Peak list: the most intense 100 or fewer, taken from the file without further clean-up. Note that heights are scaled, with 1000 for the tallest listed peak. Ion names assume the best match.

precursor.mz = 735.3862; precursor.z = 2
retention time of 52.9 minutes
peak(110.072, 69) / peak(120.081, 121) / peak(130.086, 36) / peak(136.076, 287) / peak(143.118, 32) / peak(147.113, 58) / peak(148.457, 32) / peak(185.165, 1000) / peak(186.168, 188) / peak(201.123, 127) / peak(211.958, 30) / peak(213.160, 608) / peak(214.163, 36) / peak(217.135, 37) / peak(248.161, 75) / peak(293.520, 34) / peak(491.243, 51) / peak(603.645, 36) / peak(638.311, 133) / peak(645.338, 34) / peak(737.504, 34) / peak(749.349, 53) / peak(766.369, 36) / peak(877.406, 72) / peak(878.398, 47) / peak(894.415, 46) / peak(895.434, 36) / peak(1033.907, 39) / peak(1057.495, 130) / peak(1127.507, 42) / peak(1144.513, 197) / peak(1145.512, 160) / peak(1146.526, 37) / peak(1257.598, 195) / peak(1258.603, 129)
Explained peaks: 147.113 [y(1) +K], 248.161 [y(2) +T], 491.243 [y(4) +NE], 638.311 [y(5) +F], 766.369 [y(6) +Q], 894.415 [y(7) +Q], 1057.495 [y(8) +Y], 1144.513 [y(9) +S], 1257.598 [y(10) +L], 213.160 [b(2) +IV], 130.086 [y(1)-NH3], 749.349 [y(6)-NH3], 877.406 [y(7)-NH3], 1127.507 [y(9)-NH3], 185.165 [a(2)], 201.123 [internal-LS], 120.081 [immonium F], 136.076 [immonium Y], 186.168 [a(2)+i], 214.163 [b(2)+i], 878.398 [y(7)-NH3+i], 1145.512 [y(9)+i], 1146.526 [y(9)+2i], 1258.603 [y(10)+i]
Suggested sequence: IVLSYQQFNETK
Confidence in the match: 99%
Not ruled out: n/a
Calculated monoisotopic mass: 1468.7562 Da
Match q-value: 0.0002
Observed mass: 1468.758 Da
Residues whose order the peaks leave open: I1-V2, N9-E10

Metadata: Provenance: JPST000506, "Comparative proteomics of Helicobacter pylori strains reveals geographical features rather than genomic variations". Recorded for this sample: organism: Helicobacter pylori. The protease used was trypsin.